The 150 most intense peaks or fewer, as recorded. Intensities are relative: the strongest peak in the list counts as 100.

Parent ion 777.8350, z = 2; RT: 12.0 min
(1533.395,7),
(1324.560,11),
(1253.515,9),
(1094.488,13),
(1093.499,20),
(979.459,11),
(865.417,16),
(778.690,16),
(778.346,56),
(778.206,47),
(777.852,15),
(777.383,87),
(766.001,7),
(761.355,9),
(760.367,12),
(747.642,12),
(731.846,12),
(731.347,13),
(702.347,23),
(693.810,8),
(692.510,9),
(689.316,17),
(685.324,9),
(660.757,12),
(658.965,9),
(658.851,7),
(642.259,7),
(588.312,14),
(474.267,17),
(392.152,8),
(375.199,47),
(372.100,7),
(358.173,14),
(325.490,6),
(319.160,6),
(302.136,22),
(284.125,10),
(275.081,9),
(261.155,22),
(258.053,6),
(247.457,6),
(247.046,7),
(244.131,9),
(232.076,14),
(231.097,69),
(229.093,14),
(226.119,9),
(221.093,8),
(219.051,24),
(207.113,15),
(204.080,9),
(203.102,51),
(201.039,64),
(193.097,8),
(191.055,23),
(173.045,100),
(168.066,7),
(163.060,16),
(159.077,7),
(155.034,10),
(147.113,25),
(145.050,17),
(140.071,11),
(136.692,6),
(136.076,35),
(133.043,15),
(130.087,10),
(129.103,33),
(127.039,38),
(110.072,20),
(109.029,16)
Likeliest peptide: TEAC[Carbamidomethyl]NNYNNVNNK (0.99)
PTMs: carbamidomethylation on C4 | Molecular formula: C61H95N21O25S | Calculated mass: 1553.6529 Da | Error: +1.7 ppm | Bonds covered: 11 of 12 | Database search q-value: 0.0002 | From protein: VPS13 domain-containing protein, putative (PF3D7_1346400, C0H5H6) | Protein positions: 2118-2130 | Residues the ladder does not order: T1-E2
Peak labels: 129.103: y(1)-H2O, 130.087: y(1)-NH3, 133.043: immonium C(cam), 136.076: immonium Y, 147.113: y(1), 203.102: a(2), 231.097: b(2), 244.131: y(2)-NH3, 261.155: y(2), 284.125: b(3)-H2O, 302.136: b(3), 358.173: y(3)-NH3, 375.199: y(3), 474.267: y(4), 588.312: y(5), 685.324: y(6)-NH3, 702.347: y(6), 865.417: y(7), 979.459: y(8), 1093.499: y(9), 1324.560: y(11)

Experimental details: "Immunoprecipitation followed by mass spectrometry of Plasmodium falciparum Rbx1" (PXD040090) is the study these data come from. Sample source (organism): Plasmodium falciparum 3D7. Sample details: treatment: Myc-Trap immunoprecipitation; extract: anti-Myc immunoprecipitate eluate. Digestion: trypsin. The fragmentation method was HCD, and the measurements were made on Q Exactive HF.